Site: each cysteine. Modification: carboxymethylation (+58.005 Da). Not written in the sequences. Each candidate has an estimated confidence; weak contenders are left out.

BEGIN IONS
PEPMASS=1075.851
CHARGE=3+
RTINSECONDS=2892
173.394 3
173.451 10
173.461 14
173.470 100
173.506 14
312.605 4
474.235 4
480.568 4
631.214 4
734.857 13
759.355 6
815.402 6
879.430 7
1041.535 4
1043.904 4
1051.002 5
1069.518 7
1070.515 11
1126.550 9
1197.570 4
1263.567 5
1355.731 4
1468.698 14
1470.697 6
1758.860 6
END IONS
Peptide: GPSGPP[Oxidation]GPDGNKGEPGVLGAP[Oxidation]GTAGPSGPSGLP[Oxidation]GER
Certainty: unlikely
Peaks accounted for:
1468.698 y16
734.857 y16++
1070.515 b25-NH3++
1126.550 y12
879.430 b20++
1069.518 y11
815.402 b18++
1263.567 b14
474.235 y4
1197.570 y13

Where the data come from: The sample under study is from Sus scrofa. The study compares the proteomes of decellularized extracellular matrix (dECM) biomaterials from two porcine tissue sources. Native vocal fold tissue, vocal fold dECM, and a commercial small intestinal submucosa dECM were each analysed in six runs. Experimental condition: material: vocal fold; treatment: native (not decellularized). The proteins were cleaved with trypsin. Acquisition was done on Orbitrap Fusion.